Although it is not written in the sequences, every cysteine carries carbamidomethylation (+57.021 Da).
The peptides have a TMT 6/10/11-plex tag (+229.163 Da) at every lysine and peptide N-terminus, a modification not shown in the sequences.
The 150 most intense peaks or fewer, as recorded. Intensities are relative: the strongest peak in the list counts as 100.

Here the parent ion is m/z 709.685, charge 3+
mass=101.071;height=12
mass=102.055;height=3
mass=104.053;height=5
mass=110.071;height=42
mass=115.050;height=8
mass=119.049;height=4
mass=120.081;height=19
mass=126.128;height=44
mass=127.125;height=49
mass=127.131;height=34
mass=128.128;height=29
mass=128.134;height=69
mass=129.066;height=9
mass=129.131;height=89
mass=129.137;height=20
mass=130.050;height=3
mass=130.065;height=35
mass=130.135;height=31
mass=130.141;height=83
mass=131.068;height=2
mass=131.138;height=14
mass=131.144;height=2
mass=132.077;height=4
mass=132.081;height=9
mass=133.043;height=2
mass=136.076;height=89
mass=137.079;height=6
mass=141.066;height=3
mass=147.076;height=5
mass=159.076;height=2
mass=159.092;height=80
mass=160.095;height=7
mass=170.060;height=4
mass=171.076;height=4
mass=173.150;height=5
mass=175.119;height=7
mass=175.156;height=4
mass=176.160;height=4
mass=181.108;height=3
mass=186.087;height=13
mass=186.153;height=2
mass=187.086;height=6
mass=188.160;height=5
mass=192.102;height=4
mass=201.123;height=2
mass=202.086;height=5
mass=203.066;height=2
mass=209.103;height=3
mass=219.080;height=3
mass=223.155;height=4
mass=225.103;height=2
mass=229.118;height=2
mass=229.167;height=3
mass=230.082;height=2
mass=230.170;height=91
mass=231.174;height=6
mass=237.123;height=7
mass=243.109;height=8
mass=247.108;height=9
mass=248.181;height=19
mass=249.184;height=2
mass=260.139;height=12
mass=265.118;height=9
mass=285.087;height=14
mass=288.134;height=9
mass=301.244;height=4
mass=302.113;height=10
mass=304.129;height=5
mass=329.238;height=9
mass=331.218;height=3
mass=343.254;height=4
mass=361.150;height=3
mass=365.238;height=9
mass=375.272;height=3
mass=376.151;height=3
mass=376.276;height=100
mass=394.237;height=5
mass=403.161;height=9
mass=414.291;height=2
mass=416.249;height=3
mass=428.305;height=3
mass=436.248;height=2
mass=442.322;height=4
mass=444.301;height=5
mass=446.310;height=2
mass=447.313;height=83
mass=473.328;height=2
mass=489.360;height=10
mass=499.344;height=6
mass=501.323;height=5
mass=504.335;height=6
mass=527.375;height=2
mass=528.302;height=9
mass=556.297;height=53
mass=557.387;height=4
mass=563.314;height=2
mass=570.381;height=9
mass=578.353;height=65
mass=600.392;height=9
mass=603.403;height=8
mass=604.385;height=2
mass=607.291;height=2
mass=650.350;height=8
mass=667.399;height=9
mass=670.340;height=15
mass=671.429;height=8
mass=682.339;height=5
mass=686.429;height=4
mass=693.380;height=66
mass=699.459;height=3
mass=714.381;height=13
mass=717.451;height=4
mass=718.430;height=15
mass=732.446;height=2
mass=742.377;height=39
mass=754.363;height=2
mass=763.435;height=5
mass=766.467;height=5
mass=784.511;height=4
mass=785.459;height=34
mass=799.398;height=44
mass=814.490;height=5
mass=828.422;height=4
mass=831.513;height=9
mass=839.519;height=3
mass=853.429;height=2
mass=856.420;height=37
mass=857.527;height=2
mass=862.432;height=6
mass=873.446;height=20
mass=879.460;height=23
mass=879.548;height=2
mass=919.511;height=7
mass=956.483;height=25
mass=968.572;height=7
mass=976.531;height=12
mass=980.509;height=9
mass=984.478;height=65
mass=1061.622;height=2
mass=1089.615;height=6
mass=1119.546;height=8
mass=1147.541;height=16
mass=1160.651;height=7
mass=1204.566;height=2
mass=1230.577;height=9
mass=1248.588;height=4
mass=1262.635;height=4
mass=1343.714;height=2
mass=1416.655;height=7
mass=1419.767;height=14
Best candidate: YYWGGQYTWDMAK (0.99)
Elemental formula: C96[13C]8H141N19[15N]2O25S
Monoisotopic mass: 2126.0337 Da
Protein match: Fibrinogen beta chain (FGB, P02675)
Residues: 446-458
Taxon: Homo sapiens
Neutral mass: 2126.033 Da
Order taken from the database: Y1-Y2
Ions assigned: 101.071 (imm Q), 104.053 (imm M), 115.050 (int. GG), 126.128 (tag reporter), 127.125 (tag reporter), 127.131 (tag reporter), 128.128 (tag reporter), 128.134 (tag reporter), 129.131 (tag reporter), 129.137 (tag reporter), 130.135 (tag reporter), 130.141 (tag reporter), 131.138 (tag reporter), 131.144 (tag reporter), 136.076 (imm Y), 137.079 (imm Y 13C), 159.092 (imm W), 160.095 (imm W 13C), 186.087 (int. GQ), 230.170 (cleaved tag), 231.174 (cleaved tag 13C), 237.123 (int. YT-28), 243.109 (int. GGQ), 247.108 (int. YT-18), 260.139 (int. TW-28), 265.118 (int. YT), 288.134 (int. TW), 302.113 (int. WD), 365.238 (a1), 376.276 (y1), 403.161 (int. TWD), 447.313 (y2), 528.302 (a2), 556.297 (b2), 578.353 (y3), 693.380 (y4), 714.381 (a3), 742.377 (b3), 799.398 (b4), 828.422 (a5), 856.420 (b5), 862.432 (y5-17), 879.460 (y5), 956.483 (a6), 980.509 (y6), 984.478 (b6), 1119.546 (a7), 1147.541 (b7), 1230.577 (b8-18), 1248.588 (b8), 1416.655 (b9-18)

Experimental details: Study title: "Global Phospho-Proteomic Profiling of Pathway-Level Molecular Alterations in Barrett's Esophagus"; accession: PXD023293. The sample originates from Homo sapiens. Sample conditions: material: esophageal biopsy; multiplexed: Barrett's esophagus, paired adjacent normal and non-Barrett's control biopsies. For digestion, trypsin was used. The mass spectrometer used for acquisition was Q Exactive HF-X. Fragment peaks have been charge-reduced to 1+ wherever their charge could be determined.